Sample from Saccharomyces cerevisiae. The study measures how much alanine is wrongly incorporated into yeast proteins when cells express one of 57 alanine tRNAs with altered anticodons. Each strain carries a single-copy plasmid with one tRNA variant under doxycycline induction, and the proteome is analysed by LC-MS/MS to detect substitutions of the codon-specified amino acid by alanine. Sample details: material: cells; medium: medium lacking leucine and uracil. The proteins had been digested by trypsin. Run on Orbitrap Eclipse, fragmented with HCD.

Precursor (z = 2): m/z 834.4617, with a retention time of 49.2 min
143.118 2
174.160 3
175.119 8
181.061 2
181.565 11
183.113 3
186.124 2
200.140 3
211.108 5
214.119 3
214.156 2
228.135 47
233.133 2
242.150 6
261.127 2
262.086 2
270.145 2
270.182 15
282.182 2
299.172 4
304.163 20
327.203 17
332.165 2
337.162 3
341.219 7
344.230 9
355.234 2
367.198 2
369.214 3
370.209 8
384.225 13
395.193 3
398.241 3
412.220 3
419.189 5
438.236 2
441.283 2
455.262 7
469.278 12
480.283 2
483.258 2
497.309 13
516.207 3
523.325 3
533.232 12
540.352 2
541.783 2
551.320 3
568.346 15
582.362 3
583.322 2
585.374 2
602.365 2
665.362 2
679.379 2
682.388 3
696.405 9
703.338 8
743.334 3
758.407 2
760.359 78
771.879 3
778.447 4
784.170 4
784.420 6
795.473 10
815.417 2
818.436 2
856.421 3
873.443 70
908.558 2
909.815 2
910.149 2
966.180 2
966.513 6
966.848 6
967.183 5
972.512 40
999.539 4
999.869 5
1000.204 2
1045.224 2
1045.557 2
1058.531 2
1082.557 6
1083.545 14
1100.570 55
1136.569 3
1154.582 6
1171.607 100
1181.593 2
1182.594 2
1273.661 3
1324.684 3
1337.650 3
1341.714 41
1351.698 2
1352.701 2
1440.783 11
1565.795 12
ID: INVK(+42.01)AQVIGK(+42.01)NDER
Assignment confidence: 0.90
Mods: acetylation on K4 and acetylation on K10
Chemical formula: C71H122N22O24
Calculated mass: 1666.9002 Da
Precursor mass error: +5.2 ppm
Backbone bonds with an ion: 12 of 13
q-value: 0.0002
From protein: Fumarate reductase 1 (FRD1, P32614)
Neutral mass: 1666.909 Da
Order not shown by the fragments: I1-N2
Assignments: 175.12 -> y1; 304.16 -> y2; 419.19 -> y3; 533.23 -> y4; 703.34 -> y5; 760.36 -> y6; 873.44 -> y7; 972.51 -> y8; 1100.57 -> y9; 1171.61 -> y10; 1341.71 -> y11; 1440.78 -> y12; 228.14 -> b2; 327.20 -> b3; 497.31 -> b4; 568.35 -> b5; 696.41 -> b6; 795.47 -> b7; 398.24 -> b7^2; 908.56 -> b8; 516.21 -> y4-NH3; 743.33 -> y6-NH3; 856.42 -> y7-NH3; 1082.56 -> y9-H2O; 1083.55 -> y9-NH3; 541.78 -> y9-H2O^2; 1154.58 -> y10-NH3; 1324.68 -> y11-NH3; 211.11 -> b2-NH3; 480.28 -> b4-NH3; 551.32 -> b5-NH3; 679.38 -> b6-NH3; 778.45 -> b7-NH3; 200.14 -> a2; 540.35 -> a5; 186.12 -> NV-CO internal; 214.12 -> NV internal; 214.16 -> K(+42.01)A-CO internal; 242.15 -> K(+42.01)A internal; 270.18 -> VK(+42.01) internal; 299.17 -> AQV internal; 341.22 -> VK(+42.01)A internal; 370.21 -> K(+42.01)AQ internal; 384.23 -> NVK(+42.01) internal; 455.26 -> NVK(+42.01)A internal; 469.28 -> VK(+42.01)AQ internal; 143.12 -> immonium K(ac)